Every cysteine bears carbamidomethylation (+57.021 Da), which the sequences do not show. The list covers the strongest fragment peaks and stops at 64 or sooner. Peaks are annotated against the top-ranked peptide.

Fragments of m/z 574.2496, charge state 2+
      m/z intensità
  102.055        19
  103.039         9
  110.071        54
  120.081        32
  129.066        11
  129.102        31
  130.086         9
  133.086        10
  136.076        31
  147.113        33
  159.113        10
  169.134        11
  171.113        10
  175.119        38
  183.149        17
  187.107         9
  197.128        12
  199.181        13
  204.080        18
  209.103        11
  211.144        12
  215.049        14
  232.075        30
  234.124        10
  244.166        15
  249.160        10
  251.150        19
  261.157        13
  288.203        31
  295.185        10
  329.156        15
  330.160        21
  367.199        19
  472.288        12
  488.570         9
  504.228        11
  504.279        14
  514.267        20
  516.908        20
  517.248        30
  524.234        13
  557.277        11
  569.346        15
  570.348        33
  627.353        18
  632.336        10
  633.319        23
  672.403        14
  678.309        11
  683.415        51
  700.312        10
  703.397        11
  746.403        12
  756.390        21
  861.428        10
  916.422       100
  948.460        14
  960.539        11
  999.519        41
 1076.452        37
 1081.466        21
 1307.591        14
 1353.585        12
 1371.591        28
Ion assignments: 147.113 (y1), 367.199 (y3), 514.267 (y4), 627.353 (y5), 756.390 (y6), 916.422 (y7), 1076.452 (y8), 232.075 (b2), 129.102 (y1-H2O), 130.086 (y1-NH3), 204.080 (a2), 102.055 (imm(E)), 120.081 (imm(F)), 136.076 (imm(Y))
Assignment: ACCELFGYK 99%
Modified residues: only the fixed ones | Elemental formula: C50H74N12O15S2 | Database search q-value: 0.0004 | Order taken from the database: G7-Y8

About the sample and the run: Sample: Nicotiana benthamiana. Conditions of this sample: material: leaf nuclear fractions and isolated Cajal bodies; extract: fluorescence-activated sorted nuclei and particles, crosslink reversed; method: label-free, Orbitrap Exploris 480, top20 HCD; pooled peak list. Digestion of the proteins employed trypsin. Processing: isotope clusters collapsed and converted to charge 1; other peaks left as measured.